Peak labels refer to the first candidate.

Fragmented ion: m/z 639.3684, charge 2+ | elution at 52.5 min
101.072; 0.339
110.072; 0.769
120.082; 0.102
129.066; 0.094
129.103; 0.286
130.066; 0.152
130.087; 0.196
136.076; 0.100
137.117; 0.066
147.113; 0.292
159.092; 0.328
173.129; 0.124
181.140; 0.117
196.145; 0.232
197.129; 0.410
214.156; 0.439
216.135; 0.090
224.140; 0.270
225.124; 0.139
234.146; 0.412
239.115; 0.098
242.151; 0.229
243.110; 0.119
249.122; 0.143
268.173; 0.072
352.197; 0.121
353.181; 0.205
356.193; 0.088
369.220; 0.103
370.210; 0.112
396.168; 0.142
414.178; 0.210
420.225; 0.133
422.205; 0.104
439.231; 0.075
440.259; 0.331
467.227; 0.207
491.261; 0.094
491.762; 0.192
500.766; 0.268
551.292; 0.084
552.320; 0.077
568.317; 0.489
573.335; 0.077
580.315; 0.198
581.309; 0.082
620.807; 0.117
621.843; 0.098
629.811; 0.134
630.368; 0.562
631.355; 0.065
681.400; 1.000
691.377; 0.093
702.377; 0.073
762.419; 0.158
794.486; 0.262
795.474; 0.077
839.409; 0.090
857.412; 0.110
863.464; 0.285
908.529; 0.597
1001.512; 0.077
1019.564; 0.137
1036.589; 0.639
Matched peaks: 181.140 (y1 +R[Label:13C(6)]) | 268.173 (y2 +S) | 369.220 (y3 +T) | 440.259 (y4 +A) | 568.317 (y5 +Q) | 681.400 (y6 +I) | 794.486 (y7 +I) | 908.529 (y8 +N) | 1036.589 (y9 +Q) | 242.151 (b2 +QL) | 370.210 (b3 +Q) | 551.292 (y5-NH3) | 1019.564 (y9-NH3) | 224.140 (b2-H2O) | 225.124 (b2-NH3) | 352.197 (b3-H2O) | 353.181 (b3-NH3) | 467.227 (b4-NH3) | 580.315 (b5-NH3) | 101.072 (a1) | 214.156 (a2) | 630.368 (precursor-H2O^2+) | 243.110 (internal-QN) | 356.193 (internal-LQN)
ID: QLQNIIQATSR[Label:13C(6)]
Certainty: 99%
PTMs: a heavy SILAC label on R11
Molecular formula: C47[13C]6H94N18O18
Precursor mass error: +2.2 ppm
Bond coverage: 9 of 10
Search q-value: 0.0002
Precursor neutral mass: 1276.722 Da

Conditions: Source organism: Homo sapiens. Sample conditions: strain: SNU-16; material: cells; health: stomach cancer; fraction: fraction 6. Digest: trypsin. Instrument = Q Exactive; fragmentation = HCD.